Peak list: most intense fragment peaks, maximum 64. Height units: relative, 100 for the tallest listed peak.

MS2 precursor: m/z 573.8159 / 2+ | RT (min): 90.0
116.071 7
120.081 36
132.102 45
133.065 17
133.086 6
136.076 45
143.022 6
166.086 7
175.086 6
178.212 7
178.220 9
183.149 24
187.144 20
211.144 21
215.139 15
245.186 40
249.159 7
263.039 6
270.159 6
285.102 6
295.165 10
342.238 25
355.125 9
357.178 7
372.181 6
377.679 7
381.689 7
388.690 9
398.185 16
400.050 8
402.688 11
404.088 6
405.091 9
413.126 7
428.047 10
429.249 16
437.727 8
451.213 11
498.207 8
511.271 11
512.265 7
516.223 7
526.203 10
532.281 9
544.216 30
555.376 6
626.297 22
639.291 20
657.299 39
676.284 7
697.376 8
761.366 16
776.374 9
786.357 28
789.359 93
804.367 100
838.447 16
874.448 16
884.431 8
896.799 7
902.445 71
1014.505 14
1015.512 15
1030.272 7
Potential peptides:
#1 M[Oxidation]HLIDYLLL - 99%
Mods: oxidation on M1; Error: +1.6 ppm; Matched intensity: 37%; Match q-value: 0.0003; Source protein: Kallistatin (SERPINA4, P29622); Taxon: Homo sapiens; Neutral mass: 1145.617 Da
Ion assignments:
116.071 7 ?
120.081 36 ?
132.102 45 y1
133.065 17 ?
133.086 6 ?
136.076 45 immonium Y
143.022 6 ?
166.086 7 ?
175.086 6 ?
178.212 7 ?
178.220 9 ?
183.149 24 ?
187.144 20 ?
211.144 21 ?
215.139 15 ?
245.186 40 y2
249.159 7 ?
263.039 6 ?
270.159 6 ?
285.102 6 b2
295.165 10 ?
342.238 25 ?
355.125 9 ?
357.178 7 ?
372.181 6 ?
377.679 7 ?
381.689 7 ?
388.690 9 ?
398.185 16 b3
400.050 8 ?
402.688 11 ?
404.088 6 ?
405.091 9 ?
413.126 7 ?
428.047 10 ?
429.249 16 ?
437.727 8 ?
451.213 11 ?
498.207 8 ?
511.271 11 b4
512.265 7 ?
516.223 7 ?
526.203 10 ?
532.281 9 ?
544.216 30 ?
555.376 6 ?
626.297 22 b5
639.291 20 ?
657.299 39 ?
676.284 7 ?
697.376 8 ?
761.366 16 a6
776.374 9 ?
786.357 28 ?
789.359 93 b6
804.367 100 ?
838.447 16 b7-CH4SO
874.448 16 a7
884.431 8 b7-H2O
896.799 7 ?
902.445 71 b7
1014.505 14 ?
1015.512 15 ?
1030.272 7 ?

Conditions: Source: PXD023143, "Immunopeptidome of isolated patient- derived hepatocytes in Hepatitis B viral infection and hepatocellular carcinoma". Sample: Homo sapiens. Sample conditions: extract: HLA-I bound peptides (immunoprecipitation). There was no protease digestion in this experiment. MS/MS on Orbitrap Fusion Lumos, fragmentation by HCD.